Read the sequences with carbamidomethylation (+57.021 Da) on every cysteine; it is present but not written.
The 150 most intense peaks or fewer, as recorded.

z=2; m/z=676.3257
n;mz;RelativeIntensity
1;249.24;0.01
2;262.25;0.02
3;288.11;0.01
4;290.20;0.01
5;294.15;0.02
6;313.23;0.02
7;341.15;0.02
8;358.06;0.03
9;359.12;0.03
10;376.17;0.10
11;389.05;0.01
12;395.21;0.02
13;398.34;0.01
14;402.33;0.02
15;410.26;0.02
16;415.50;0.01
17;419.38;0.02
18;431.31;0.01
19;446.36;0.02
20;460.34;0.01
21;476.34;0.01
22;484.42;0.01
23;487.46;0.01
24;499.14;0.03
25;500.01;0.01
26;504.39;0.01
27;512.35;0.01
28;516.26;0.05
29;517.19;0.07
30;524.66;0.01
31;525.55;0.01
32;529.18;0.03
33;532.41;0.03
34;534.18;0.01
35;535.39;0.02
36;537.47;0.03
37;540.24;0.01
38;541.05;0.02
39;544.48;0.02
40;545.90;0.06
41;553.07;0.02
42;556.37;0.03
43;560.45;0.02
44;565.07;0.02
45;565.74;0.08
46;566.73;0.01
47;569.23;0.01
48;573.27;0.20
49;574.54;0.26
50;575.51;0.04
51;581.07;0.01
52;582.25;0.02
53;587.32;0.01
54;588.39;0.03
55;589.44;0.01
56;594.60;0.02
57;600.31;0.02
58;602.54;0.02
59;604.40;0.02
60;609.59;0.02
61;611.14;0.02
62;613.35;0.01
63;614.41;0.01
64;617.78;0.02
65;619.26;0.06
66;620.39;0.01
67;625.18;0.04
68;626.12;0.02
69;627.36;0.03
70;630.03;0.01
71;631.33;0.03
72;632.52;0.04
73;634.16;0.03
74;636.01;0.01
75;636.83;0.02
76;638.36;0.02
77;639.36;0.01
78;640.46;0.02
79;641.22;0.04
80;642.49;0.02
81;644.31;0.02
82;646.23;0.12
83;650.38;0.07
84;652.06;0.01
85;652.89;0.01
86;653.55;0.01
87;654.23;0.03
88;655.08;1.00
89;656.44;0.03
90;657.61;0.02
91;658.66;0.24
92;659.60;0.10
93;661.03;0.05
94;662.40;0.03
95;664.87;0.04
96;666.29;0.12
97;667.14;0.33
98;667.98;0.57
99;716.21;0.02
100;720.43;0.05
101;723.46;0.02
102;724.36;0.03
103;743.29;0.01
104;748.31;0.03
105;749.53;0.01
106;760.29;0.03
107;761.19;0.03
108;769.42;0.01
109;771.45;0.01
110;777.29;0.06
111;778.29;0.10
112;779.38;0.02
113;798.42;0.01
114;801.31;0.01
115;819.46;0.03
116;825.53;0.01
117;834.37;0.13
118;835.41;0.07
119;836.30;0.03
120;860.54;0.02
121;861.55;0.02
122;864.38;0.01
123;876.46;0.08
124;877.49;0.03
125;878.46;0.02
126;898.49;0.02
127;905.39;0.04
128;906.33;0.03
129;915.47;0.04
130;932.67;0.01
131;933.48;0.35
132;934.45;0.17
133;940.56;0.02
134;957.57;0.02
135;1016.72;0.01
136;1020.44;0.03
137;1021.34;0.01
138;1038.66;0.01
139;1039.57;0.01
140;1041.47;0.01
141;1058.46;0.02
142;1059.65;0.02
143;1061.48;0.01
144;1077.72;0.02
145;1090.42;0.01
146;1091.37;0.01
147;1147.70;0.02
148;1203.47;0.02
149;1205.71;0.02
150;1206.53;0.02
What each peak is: y5 at 517.19, y6-H2O at 666.29, b6-H2O at 650.38, prec-H2O++ at 667.14
Ranked matches:
1. (+42.01)-APRPFGS(+79.97)VSSPK | probable
PTMs: acetylation on the N-terminus and phosphorylation on S7 | Monoisotopic mass: 1350.6333 Da | Mass error: +2.6 ppm | Explained intensity: 9% | Cleavages seen: 1 of 11 | Source protein: PDZ and LIM domain protein 5 (Pdlim5, Q8CI51) | Residues: 128-139 | Taxon: Mus musculus | Measured neutral mass: 1350.637 Da | Residues the ladder does not order: A1-S7, V8-K12

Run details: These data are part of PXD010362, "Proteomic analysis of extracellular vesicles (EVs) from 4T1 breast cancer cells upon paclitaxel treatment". The sample was taken from Mus musculus. Sample conditions: strain: 4T1; material: extracellular vesicles; treatment: vehicle (cremophor); time: 72 h; medium: EV-depleted medium with 5% FBS. The instrument was LTQ Orbitrap Elite. MS2 resolution: low (0.5 m/z tolerance).